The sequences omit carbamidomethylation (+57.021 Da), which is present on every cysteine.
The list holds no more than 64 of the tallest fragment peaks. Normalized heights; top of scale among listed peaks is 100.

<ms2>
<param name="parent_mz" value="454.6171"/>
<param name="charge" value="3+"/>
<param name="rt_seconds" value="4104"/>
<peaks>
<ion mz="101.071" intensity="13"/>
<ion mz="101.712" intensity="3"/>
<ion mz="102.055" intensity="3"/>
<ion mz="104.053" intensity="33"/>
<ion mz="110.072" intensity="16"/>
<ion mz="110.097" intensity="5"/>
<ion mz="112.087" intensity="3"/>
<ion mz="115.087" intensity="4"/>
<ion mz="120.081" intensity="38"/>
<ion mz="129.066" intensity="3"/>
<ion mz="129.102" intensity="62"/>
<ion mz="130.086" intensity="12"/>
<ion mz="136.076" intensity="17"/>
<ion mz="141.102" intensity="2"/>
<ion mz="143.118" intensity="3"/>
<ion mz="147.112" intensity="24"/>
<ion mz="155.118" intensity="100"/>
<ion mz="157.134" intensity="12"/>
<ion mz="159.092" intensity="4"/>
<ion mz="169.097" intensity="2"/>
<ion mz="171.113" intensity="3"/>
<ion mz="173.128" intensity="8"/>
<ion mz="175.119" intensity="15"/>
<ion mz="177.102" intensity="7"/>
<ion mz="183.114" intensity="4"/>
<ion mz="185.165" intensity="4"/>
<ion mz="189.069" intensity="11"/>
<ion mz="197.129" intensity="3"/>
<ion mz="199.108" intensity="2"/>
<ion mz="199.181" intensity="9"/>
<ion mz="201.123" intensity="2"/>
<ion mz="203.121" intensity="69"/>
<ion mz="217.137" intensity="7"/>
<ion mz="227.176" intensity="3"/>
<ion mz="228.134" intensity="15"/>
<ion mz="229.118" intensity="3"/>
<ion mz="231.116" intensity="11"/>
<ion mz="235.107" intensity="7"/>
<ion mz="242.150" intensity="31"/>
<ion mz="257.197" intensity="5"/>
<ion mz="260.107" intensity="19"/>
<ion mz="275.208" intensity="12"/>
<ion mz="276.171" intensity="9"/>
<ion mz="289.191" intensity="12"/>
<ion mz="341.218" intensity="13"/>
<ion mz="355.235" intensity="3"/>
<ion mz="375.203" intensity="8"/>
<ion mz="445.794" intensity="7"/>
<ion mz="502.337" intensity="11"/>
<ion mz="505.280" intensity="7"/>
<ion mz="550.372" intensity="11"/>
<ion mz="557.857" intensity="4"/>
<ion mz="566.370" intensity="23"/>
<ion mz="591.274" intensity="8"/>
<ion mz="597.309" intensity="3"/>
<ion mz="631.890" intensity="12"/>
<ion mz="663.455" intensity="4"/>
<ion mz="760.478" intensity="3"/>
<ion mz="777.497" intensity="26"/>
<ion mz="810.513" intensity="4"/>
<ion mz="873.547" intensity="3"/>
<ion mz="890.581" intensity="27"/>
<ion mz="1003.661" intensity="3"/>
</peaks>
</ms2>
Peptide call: VMGAILNLFKKK
Match confidence: high
Mods: none
Error: +2.2 ppm
Intensity explained: 66%
Bond coverage: 9 of 11
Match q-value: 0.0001
Precursor neutral mass: 1360.829 Da
Labelled peaks:
147.112,y1
275.208,y2
550.372,y4
663.455,y5
777.497,y6
890.581,y7
445.794,y7^2+
1003.661,y8
502.337,y8^2+
566.370,y10^2+
631.890,y11^2+
231.116,b2
129.102,y1-H2O
130.086,y1-NH3
257.197,y2-H2O
760.478,y6-NH3
873.547,y7-NH3
557.857,y10-NH3^2+
203.121,a2
101.071,int GA-CO
129.066,int GA
189.069,int MG
199.181,int IL-CO
227.176,int IL
228.134,int LN
242.150,int GAI
260.107,int MGA
276.171,int FK
341.218,int ILN
355.235,int GAIL
375.203,int NLF
104.053,imm. M
120.081,imm. F

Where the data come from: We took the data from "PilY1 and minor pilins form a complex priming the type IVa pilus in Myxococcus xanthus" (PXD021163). Sample species: Myxococcus xanthus DK 1622. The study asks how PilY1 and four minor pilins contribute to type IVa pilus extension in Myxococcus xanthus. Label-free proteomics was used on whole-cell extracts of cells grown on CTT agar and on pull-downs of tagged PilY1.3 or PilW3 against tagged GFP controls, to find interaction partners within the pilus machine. Experimental condition: strain: DK1622 derivative. The proteins had been digested by trypsin. Instrument: Q Exactive.